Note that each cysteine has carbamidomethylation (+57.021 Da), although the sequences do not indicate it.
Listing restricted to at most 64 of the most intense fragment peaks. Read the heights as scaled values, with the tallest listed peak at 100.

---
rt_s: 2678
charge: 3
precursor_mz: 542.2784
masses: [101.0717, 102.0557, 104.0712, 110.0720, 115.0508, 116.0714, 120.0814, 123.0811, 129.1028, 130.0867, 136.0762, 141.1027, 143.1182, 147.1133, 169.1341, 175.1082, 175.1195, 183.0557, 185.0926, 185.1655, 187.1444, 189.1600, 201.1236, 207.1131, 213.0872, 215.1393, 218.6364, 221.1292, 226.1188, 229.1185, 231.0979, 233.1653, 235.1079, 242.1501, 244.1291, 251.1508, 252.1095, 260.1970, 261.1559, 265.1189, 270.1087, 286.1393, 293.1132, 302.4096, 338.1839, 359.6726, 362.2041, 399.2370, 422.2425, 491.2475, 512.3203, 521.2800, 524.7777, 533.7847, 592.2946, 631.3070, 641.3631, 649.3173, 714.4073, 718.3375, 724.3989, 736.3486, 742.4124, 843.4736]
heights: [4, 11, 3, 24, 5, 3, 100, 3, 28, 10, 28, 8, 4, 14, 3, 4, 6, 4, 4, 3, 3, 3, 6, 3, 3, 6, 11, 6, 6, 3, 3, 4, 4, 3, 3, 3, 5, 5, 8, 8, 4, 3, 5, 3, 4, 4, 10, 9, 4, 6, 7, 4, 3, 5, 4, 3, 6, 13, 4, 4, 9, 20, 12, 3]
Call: K[GG]GVLETFSGTETNK
Chance of being right: 0.99
Runners-up: none
Molecular formula: C69H113N19O26
Calculated mass: 1623.8104 Da
Mass error: +1.8 ppm
Source protein: GTP:AMP phosphotransferase AK3, mitochondrial (AK3, Q9UIJ7)
Position in protein: 190-203
Residues the ladder does not order: K1-V3
Fragment matches:
102.06: immonium E
120.08: immonium F
129.10: y1-H2O+
130.09: y1-NH3+
147.11: y1+
207.11: int(FS-CO)
213.09: int(ET-H2O)
231.10: int(ET)
235.11: int(FS)
244.13: y2-NH3+
261.16: y2+
359.67: y7-H2O++
362.20: y3+
399.24: b3+
491.25: y4+
512.32: b4+
592.29: y5+
631.31: y6-H2O+
641.36: b5+
649.32: y6+
718.34: y7-H2O+
724.40: b6-H2O+
736.35: y7+
742.41: b6+

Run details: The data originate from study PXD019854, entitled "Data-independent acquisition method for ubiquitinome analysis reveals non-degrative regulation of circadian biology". Sample: Homo sapiens. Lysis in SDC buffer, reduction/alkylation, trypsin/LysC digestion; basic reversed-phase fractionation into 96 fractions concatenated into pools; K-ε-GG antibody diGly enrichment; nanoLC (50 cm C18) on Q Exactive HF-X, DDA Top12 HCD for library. Experimental condition: strain: U2OS; material: cells; treatment: MG132 (proteasome inhibitor); dose: 10 µM; time: 4 h; medium: DMEM with 10% fetal bovine serum; extract: diGly (K-ε-GG) antibody enrichment; fraction: pool P2. Cleaved with trypsin. Precursor fragmentation: HCD.